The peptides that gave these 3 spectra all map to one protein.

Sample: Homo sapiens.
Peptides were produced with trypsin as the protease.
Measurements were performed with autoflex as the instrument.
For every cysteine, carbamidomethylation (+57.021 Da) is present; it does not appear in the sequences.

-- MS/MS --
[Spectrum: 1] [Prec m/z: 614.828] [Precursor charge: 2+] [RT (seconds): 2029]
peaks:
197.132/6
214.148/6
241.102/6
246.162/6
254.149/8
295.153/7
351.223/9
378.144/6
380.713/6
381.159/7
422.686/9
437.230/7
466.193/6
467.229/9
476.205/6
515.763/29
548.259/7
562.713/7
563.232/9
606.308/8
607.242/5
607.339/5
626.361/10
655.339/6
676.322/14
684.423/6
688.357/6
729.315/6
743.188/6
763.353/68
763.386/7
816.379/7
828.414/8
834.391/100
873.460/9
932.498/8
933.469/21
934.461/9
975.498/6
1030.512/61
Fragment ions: y8 (834.391), y7 (763.353), y10 (1030.512), y10++ (515.763), y9 (933.469), y6 (676.322), y5 (563.232), y9++ (467.229), parent-NH3++ (606.308), y8-H2O (816.379), y4 (476.205)
Proposed sequence: VVPVASLSDDAR - 99%

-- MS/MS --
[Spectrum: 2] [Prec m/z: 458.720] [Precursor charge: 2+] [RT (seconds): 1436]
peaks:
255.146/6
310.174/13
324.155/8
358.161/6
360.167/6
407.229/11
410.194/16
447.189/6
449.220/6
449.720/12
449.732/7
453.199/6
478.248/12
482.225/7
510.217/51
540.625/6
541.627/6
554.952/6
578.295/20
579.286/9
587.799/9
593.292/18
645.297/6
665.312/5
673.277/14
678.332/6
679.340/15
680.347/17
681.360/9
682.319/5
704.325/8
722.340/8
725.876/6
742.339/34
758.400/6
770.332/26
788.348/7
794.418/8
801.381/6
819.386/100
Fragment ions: y7 (819.386), b5 (510.217), a7 (742.339), b7 (770.332), y5 (593.292), y7++ (410.194), int(PEEGPY) (673.277), y2 (310.174), parent-H2O++ (449.720), y3 (407.229), b3 (324.155), y6 (722.340), y6-H2O (704.325), a5 (482.225), int(EGPY) (447.189), b4 (453.199), y7-H2O (801.381)
Proposed sequence: PPEEGPYK - 99%

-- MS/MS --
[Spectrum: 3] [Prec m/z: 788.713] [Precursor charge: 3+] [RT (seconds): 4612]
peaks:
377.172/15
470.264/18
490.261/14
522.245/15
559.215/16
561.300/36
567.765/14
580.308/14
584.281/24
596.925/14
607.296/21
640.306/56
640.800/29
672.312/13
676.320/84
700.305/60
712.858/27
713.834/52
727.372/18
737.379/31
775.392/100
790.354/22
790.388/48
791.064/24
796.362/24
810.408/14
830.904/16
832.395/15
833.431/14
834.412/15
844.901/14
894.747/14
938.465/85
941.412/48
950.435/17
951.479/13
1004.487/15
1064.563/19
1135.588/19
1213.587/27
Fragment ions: y7 (775.392), y8 (938.465), y6 (676.320), b6 (700.305), b12++ (640.306), b13++ (713.834), b9 (941.412), y5 (561.300), y10 (1213.587), y10++ (607.296), y3 (377.172), b15++ (844.901), int(PGSPLQ) (580.308), y4 (490.261), b11-NH3++ (567.765), a6 (672.312)
Proposed sequence: YDGNHIPGSPLQFYVDAIN[Deamidated]SR - 95%

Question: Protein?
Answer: Filamin-C (FLNC, Q14315).